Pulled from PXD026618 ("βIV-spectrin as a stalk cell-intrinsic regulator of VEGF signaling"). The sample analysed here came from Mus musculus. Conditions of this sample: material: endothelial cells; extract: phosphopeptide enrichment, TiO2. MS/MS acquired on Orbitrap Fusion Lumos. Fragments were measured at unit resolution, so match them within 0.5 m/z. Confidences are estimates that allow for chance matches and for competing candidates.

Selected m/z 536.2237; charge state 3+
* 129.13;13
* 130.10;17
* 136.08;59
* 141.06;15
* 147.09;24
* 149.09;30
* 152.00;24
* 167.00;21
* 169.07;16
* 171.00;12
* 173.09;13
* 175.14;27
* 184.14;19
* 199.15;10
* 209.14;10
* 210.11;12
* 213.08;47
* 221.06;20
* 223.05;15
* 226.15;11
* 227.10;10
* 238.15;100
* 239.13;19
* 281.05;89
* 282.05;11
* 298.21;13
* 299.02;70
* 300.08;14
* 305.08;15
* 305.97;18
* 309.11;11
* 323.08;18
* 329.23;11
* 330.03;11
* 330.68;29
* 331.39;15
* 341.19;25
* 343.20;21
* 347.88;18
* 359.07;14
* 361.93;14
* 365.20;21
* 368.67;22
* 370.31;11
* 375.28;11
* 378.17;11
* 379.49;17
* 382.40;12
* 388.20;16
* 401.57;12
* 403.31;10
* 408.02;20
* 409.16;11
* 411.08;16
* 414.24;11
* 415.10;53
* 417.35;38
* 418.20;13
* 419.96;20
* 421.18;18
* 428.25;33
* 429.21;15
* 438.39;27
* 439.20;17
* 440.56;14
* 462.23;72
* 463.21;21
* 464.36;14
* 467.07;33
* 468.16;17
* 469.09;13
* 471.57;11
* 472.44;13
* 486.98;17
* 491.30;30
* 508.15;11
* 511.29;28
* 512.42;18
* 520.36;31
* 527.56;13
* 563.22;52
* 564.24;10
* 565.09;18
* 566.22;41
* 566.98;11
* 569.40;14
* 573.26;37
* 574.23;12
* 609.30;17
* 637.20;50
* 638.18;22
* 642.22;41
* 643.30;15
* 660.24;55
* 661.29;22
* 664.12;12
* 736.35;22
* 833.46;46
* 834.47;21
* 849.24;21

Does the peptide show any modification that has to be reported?
Yes, record phosphorylation on S1.

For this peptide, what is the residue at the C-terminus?
Arginine (R).

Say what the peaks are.
175.14 [y1] | 281.05 [b2-H2O] | 299.02 [b2] | 388.20 [y7^2 or y3-NH3] | 462.23 [y4] | 463.21 [y4 isotope] | 467.07 [b4-H3PO4] | 472.44 [y9^2] | 563.22 [y5] | 564.24 [y5 isotope] | 565.09 [b4] | 566.22 [b5-H3PO4] | 573.26 [b10^2] | 637.20 [b6-H3PO4] | 638.18 [b6-H3PO4 isotope] | 660.24 [y6] | 661.29 [y6 isotope] | 664.12 [b5]

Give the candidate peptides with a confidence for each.
  S[+79.9663]MEHVAPDPTGTER (0.99)

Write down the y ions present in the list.
y1, y4, y5, y6 and y9.

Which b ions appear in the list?
b2, b4, b5 and b10.